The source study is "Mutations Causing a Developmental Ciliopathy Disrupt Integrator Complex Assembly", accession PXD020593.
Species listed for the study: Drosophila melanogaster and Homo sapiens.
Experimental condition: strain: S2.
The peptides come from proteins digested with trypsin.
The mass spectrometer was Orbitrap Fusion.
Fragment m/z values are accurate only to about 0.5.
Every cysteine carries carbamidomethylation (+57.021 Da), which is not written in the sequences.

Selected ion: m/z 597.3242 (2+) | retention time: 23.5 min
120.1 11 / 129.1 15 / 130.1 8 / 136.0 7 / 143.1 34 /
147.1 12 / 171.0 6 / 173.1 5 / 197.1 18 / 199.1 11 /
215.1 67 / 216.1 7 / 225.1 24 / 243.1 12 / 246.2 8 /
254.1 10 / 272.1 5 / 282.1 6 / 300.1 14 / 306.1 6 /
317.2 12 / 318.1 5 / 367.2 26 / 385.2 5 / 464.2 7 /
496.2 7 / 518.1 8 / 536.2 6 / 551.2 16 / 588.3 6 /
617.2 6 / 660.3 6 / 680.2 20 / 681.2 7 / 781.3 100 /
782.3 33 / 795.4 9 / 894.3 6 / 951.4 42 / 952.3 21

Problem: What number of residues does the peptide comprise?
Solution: Its length is 11 residues.

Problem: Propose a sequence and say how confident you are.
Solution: ELGITESFAVK (prob. 0.99)

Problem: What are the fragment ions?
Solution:
  120.1 imm. F
  129.1 y1-H2O
  147.1 y1
  215.1 a2
  225.1 b2-H2O
  243.1 b2
  246.2 y2
  272.1 a3
  282.1 b3-H2O
  300.1 b3
  317.2 y3
  385.2 a4
  464.2 y4
  496.2 b5-H2O
  551.2 y5
  588.3 parent-H2O++
  680.2 y6
  681.2 y6 M+1
  781.3 y7
  782.3 y7 M+1
  894.3 y8
  951.4 y9
  952.3 y9 M+1

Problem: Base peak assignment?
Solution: Ion: y7. m/z: 781.3. Corresponds to the last 7 residues (TESFAVK), charge 1+.

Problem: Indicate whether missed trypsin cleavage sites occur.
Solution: None present.

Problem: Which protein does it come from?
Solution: T-complex protein 1 subunit beta (CCT2, Q9W392, Drosophila melanogaster), residues 490 to 500.

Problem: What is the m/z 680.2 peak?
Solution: The peak at m/z 680.2 is y6: the last 6 residues (ESFAVK), charge 1+.